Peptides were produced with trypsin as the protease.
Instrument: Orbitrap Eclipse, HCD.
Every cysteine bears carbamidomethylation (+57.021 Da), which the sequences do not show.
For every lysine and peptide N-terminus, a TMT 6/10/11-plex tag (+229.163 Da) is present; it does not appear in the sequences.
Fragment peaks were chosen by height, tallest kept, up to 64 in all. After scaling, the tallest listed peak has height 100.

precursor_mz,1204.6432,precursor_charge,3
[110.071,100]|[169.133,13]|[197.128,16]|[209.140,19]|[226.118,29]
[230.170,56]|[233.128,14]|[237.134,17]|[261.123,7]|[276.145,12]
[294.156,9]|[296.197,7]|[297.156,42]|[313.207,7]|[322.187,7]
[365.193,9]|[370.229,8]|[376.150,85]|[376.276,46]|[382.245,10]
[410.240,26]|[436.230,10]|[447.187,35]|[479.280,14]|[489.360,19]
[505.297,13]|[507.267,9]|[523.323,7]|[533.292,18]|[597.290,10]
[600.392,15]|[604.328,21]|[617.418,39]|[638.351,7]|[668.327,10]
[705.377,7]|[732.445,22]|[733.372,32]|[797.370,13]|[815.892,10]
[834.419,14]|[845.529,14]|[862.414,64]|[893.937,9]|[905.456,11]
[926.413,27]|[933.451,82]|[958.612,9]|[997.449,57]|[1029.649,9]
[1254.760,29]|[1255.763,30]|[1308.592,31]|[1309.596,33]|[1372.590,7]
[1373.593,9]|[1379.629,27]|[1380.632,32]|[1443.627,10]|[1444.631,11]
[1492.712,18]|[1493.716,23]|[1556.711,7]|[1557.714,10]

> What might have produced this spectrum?
1. M[+15.9949]GYAEEAPYDAIHVGAAAPVVPQALIDQLK (confidence 99%)

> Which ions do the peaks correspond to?
110.071  imm H
376.150  internal PYD
933.451  b7-CH4SO
862.414  b6-CH4SO
997.449  b7
230.170  intact tag
376.276  y1
297.156  internal PQA
617.418  y3
447.187  internal APYD
1309.596  b10-CH4SO iso1
1380.632  b11-CH4SO iso1
733.372  b5-CH4SO
1308.592  b10-CH4SO
1255.763  y9 iso1
1254.760  y9
1379.629  b11-CH4SO
926.413  b6
410.240  internal PQAL
1493.716  b12-CH4SO iso1
732.445  y4
604.328  b4-CH4SO
489.360  y2
1492.712  b12-CH4SO
533.292  b3-CH4SO
600.392  y3-NH3
845.529  y5
797.370  b5
1444.631  b11 iso1
668.327  b4
1443.627  b11
597.290  b3
1557.714  b12 iso1
1373.593  b10 iso1
365.193  internal HVGA
1029.649  y7
294.156  internal HVG
958.612  y6
370.229  b2-CH4SO
1556.711  b12
322.187  internal AIH
296.197  internal PVV
1372.590  b10
638.351  internal PQALID
523.323  internal PQALI